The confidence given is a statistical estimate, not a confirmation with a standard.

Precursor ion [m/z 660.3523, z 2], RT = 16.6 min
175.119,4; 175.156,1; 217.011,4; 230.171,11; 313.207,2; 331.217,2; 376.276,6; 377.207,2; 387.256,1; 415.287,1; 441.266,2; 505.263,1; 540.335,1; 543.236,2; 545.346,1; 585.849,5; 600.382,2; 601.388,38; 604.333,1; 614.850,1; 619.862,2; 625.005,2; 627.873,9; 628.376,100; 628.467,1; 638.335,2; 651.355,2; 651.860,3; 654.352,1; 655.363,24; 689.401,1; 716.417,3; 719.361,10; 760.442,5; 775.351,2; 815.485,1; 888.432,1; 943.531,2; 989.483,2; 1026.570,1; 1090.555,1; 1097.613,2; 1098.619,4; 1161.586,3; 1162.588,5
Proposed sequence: (+229.16)-TTLSGAPC(+57.02)QR (90%)
PTMs: a TMT 6/10/11-plex tag on the N-terminus and carbamidomethylation on C8
Formula: C51[13C]4H95N16[15N]O18S
Calculated monoisotopic mass: 1318.6866 Da
Matched intensity: 11%
Bonds covered: 6 of 9
Protein: Coagulation factor XII (F12, D3ZTE0)
Neutral mass: 1318.690 Da
Stretches of unproven order: S4-G5, P7-Q9
Ion assignments: 230.171: cleaved tag, 760.442: b(6), 175.119: y(1), 989.483: y(9), 543.236: y(4)-NH3, 331.217: b(1), 775.351: y(7), 545.346: b(3), 689.401: b(5), 888.432: y(8)

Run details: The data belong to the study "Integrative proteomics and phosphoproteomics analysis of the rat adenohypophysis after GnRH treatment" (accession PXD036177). Sample organism: Rattus norvegicus. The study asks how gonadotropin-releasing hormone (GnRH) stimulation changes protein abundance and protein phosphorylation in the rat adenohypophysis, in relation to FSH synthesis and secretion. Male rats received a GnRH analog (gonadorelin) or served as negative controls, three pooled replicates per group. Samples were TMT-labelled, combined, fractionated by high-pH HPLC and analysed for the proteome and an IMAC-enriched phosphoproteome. Sample conditions: material: adenohypophysis; multiplexed conditions: negative control and GnRH (gonadorelin) treated. Protease: trypsin. The instrument was Q Exactive HF, and the fragmentation method was HCD.